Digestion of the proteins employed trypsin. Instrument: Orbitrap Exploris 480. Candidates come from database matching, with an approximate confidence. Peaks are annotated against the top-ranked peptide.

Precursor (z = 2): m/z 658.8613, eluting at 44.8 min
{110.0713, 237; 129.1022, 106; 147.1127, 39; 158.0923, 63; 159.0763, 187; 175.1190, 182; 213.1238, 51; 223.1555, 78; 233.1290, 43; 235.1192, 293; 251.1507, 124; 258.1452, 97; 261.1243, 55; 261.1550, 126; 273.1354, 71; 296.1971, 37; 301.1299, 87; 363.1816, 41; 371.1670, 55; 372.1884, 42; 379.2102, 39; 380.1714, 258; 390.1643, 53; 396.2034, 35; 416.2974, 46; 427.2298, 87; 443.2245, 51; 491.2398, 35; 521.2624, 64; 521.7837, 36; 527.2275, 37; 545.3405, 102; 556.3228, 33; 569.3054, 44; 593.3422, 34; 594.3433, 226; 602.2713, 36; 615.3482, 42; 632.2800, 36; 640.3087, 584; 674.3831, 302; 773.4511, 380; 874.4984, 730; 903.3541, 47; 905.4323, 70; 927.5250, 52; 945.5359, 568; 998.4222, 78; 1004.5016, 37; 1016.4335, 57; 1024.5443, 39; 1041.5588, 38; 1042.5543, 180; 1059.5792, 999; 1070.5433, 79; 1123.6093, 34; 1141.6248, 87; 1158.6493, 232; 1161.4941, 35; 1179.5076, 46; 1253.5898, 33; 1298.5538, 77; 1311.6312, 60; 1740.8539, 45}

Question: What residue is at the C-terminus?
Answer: R, that is, arginine.

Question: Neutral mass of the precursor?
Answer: 1315.708 Da = 2 × (m/z − 1.00728).

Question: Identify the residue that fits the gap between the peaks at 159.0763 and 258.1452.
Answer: Measured gap 99.0689 versus residue mass 99.0684: a match to valine (V).

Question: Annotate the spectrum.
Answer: 158.0923 = y1-17 | 159.0763 = b2 | 175.1190 = y1 | 258.1452 = b3 | 372.1884 = b4 | 416.2974 = y3 | 443.2245 = b5 | 521.7837 = y9-17^2 | 545.3405 = y4 | 615.3482 = y11^2 | 674.3831 = y5 | 773.4511 = y6 | 874.4984 = y7 | 927.5250 = y8-18 | 945.5359 = y8 | 1041.5588 = y9-18 | 1042.5543 = y9-17 | 1059.5792 = y9 | 1141.6248 = y10-17 | 1158.6493 = y10

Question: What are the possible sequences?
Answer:
1. SAVNATVEEIKR (0.99)

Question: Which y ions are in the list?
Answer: y1, y3, y4, y5, y6, y7, y8, y9, y10 and y11.